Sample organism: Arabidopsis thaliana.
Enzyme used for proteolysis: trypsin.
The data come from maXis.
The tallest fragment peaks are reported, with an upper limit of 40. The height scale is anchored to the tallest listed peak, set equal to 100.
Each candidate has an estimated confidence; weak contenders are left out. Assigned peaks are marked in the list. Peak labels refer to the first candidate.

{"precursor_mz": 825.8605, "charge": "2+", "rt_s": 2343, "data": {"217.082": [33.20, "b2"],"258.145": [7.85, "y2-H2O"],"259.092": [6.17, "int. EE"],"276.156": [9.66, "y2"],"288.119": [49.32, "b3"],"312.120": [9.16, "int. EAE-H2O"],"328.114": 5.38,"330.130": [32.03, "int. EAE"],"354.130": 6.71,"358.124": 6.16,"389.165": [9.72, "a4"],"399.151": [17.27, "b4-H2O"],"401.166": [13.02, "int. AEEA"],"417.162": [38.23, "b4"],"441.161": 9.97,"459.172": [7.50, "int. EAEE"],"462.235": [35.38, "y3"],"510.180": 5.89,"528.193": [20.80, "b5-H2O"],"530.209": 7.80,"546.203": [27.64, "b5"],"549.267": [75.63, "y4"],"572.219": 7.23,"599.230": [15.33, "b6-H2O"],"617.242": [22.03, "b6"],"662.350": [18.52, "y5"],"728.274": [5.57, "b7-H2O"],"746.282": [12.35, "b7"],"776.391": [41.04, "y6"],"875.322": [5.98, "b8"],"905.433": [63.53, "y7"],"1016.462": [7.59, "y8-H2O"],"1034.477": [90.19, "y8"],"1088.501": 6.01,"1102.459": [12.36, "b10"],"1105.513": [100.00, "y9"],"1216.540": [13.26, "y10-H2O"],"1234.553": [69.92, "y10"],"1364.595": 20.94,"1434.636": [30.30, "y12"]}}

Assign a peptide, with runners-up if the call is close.
SEAEEAEENLSWEK, probability 99%

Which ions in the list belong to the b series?
b2, b3, b4, b5, b6, b7, b8 and b10.